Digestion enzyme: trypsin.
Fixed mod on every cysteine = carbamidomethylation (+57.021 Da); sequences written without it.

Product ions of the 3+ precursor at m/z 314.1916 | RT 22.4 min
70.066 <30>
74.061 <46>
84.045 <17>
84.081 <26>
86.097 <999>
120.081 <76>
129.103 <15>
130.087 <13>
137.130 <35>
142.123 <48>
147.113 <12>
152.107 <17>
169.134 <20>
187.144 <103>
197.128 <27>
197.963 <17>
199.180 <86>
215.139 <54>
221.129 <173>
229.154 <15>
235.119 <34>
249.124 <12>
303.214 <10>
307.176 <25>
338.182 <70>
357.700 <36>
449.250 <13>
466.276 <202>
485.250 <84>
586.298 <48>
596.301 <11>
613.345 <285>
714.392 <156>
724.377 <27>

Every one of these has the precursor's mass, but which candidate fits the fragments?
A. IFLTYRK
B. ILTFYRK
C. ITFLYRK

Chosen: B (ILTFYRK).

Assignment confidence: 99%
What each peak is: 147.113 = y1+; 74.061 = y1++; 303.214 = y2+; 466.276 = y3+; 613.345 = y4+; 307.176 = y4++; 714.392 = y5+; 357.700 = y5++; 129.103 = y1-H2O+; 130.087 = y1-NH3+; 449.250 = y3-NH3+; 199.180 = a2+; 187.144 = int LT-CO; 197.128 = int LT-H2O; 215.139 = int LT; 221.129 = int TF-CO; 249.124 = int TF; 84.081 = K-NH3 immonium; 86.097 = L/I immonium; 120.081 = F immonium